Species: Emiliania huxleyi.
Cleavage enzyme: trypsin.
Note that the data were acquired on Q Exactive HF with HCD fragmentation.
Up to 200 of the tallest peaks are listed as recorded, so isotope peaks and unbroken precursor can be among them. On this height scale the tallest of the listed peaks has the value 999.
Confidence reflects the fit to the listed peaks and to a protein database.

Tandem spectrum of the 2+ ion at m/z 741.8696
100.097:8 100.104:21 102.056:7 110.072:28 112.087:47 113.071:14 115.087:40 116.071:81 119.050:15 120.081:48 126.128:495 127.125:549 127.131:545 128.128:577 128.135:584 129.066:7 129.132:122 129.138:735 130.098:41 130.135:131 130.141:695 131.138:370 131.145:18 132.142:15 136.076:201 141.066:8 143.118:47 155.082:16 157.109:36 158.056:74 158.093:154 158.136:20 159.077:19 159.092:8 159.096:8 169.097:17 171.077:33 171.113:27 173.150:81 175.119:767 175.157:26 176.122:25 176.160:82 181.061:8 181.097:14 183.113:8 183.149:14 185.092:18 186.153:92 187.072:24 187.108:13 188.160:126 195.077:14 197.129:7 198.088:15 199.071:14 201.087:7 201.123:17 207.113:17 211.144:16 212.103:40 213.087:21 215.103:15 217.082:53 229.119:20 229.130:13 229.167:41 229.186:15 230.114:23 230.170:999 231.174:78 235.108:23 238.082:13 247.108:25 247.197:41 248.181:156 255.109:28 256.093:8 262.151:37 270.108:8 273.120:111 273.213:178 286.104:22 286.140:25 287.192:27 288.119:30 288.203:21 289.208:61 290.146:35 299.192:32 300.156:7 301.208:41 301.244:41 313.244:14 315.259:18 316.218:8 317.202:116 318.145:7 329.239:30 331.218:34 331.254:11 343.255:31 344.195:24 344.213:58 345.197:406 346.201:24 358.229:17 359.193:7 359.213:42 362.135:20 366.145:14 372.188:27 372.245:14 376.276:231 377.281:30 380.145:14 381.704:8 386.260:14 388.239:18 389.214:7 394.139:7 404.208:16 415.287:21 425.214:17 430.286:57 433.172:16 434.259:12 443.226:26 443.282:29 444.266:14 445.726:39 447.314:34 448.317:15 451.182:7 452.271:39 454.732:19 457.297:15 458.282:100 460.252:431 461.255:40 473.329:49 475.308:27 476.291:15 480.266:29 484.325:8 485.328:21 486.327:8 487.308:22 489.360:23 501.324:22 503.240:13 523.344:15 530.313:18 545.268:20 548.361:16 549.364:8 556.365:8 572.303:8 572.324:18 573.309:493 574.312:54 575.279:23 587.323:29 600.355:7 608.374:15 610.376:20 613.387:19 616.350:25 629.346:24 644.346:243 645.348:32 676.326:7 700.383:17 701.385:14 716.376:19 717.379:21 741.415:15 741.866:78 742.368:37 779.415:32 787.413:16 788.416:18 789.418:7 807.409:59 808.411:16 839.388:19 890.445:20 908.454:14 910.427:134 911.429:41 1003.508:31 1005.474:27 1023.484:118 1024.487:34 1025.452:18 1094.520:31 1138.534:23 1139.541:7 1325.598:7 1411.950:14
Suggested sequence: [TMT6plex]-DLDAYTDAVDR - very high
Mods: a TMT 6/10/11-plex tag on the N-terminus
Theoretical neutral mass: 1481.7201 Da
Share of listed intensity explained: 75%
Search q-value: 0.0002
Species: Emiliania huxleyi
Identified fragments:
- 112.087: imm(R-NH3)
- 126.128: tag reporter
- 127.125: tag reporter
- 127.131: tag reporter
- 128.128: tag reporter
- 128.135: tag reporter
- 129.132: tag reporter
- 129.138: tag reporter
- 130.135: tag reporter
- 130.141: tag reporter
- 131.138: tag reporter
- 131.145: tag reporter
- 132.142: tag reporter iso1
- 136.076: imm(Y)
- 143.118: internal AV-CO
- 157.109: y1-H2O
- 158.093: y1-NH3
- 159.077: internal DA-CO
- 171.113: internal AV
- 175.119: y1
- 176.122: y1 iso1
- 187.072: internal DA
- 187.108: internal VD-CO
- 199.071: internal TD-H2O
- 201.123: internal LD-CO
- 207.113: internal AY-CO
- 215.103: internal VD
- 217.082: internal TD
- 229.119: internal LD
- 230.170: cleaved tag
- 231.174: cleaved tag iso1
- 235.108: internal AY
- 270.108: internal TDA-H2O
- 273.120: y2-NH3
- 286.140: internal DAV
- 288.119: internal TDA
- 290.146: y2
- 300.156: internal LDA
- 317.202: a1
- 345.197: b1
- 346.201: b1 iso1
- 362.135: internal YTD-H2O
- 372.188: y3-NH3
- 380.145: internal YTD
- 389.214: y3
- 430.286: a2
- 443.226: y4-NH3
- 451.182: internal DAYT
- 458.282: b2
- 460.252: y4
- 461.255: y4 iso1
- 573.309: b3
- 574.312: b3 iso1
- 575.279: y5
- 616.350: a4
- 644.346: b4
- 645.348: b4 iso1
- 676.326: y6
- 741.866: p++
- 742.368: p++ iso1
- 779.415: a5
- 807.409: b5
- 808.411: b5 iso1
- 839.388: y7
- 890.445: b6-H2O
- 908.454: b6
- 910.427: y8
- 911.429: y8 iso1
- 1005.474: b7-H2O
- 1023.484: b7
- 1024.487: b7 iso1
- 1025.452: y9
- 1094.520: b8
- 1138.534: y10
- 1139.541: y10 iso1